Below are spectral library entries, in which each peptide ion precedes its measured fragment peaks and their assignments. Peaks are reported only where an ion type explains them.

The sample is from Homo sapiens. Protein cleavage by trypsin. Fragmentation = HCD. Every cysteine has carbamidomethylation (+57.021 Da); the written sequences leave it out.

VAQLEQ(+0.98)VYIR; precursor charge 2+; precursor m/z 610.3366
(143.117 21) a2
(171.112 25) b2
(175.118 29) y1
(200.102 20) int(AQ)
(214.154 9) int(QL-28)
(215.138 6) int(LE-28)
(225.123 7) int(LE-18)
(242.149 8) int(QL)
(243.134 5) int(LE)
(271.176 3) a3
(288.202 18) y2
(299.170 43) b3
(313.185 6) int(AQL)
(412.254 5) b4
(434.238 3) y3-17
(451.265 34) y3
(516.278 47) y8-18^2+
(550.333 30) y4
(552.286 3) y9-17^2+
(679.374 52) y5
(808.416 95) y6
(921.500 100) y7
(1032.530 19) y8-17
(1049.556 32) y8
(1120.595 17) y9
Conf.: 99%